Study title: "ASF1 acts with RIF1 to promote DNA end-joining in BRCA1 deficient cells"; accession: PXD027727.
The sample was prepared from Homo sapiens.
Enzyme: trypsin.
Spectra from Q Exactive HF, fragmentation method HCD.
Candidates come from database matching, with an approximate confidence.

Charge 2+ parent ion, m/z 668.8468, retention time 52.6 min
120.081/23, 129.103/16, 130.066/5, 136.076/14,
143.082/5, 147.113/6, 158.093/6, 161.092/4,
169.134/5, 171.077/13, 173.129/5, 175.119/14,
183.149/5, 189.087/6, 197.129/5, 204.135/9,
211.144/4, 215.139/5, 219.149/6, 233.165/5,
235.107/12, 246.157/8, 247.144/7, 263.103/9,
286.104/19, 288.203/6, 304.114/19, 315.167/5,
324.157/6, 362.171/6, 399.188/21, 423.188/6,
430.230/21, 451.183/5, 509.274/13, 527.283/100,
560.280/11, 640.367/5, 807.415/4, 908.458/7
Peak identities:
  147.113 y1 +K
  204.135 y2 +G
  430.230 y4 +PE
  527.283 y5 +P
  640.367 y6 +I
  189.087 b2 +ST
  304.114 b3 +D
  451.183 b4 +F
  129.103 y1-H2O
  315.167 y3-H2O
  509.274 y5-H2O
  171.077 b2-H2O
  286.104 b3-H2O
  161.092 a2
  423.188 a4
  183.149 int(IP-CO)
  211.144 int(IP)
  219.149 int(FV-CO)
  235.107 int(DF-CO)
  247.144 int(FV)
  263.103 int(DF)
  324.157 int(PPE)
  362.171 int(DFV)
  120.081 imm. F
Interpretation: STDFVFIPPEGK
Match probability: 99%
PTMs: none; Molecular formula: C63H93N13O19; Protein's organism: Homo sapiens; Residues the ladder does not order: S1-T2, V5-F6, P9-E10